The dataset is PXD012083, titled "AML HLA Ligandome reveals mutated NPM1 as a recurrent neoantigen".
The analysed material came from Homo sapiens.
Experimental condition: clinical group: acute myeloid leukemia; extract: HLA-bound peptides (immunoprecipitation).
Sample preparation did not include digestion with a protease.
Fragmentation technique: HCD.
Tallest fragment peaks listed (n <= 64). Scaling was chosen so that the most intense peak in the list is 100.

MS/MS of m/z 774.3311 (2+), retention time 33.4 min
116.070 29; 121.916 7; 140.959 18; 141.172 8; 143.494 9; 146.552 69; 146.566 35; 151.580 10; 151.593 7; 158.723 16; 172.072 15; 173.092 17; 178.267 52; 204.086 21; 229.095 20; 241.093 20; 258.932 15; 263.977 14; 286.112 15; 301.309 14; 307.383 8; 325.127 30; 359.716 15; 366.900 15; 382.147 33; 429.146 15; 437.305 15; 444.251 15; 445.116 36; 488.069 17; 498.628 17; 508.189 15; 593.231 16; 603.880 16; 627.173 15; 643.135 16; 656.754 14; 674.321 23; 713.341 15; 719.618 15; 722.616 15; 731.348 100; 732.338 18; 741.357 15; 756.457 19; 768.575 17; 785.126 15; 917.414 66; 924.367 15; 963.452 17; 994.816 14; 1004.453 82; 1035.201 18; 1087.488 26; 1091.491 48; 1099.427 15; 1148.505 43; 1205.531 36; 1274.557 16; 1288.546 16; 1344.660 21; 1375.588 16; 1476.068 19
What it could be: {"GGGGGGGGSSWGGRSNSGP": "very high"}
Modified residues: none | Precursor mass error: -2.1 ppm | Share of listed intensity explained: 42% | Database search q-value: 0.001 | Protein match: Heterogeneous nuclear ribonucleoprotein A0 (HNRNPA0, Q13151) | Position in protein: 271-289 | Measured neutral mass: 1546.648 Da | Order not fixed by the main ion series: G13-N16
Ions assigned: y1 116.070, y2 173.092, y7 674.321, y8 731.348, y9 917.414, y10 1004.453, y11 1091.491, y12 1148.505, y13 1205.531, b3 172.072, b4 229.095, b5 286.112, b16 1288.546, b17 1375.588, y8-H2O 713.341, b6-H2O 325.127, b7-H2O 382.147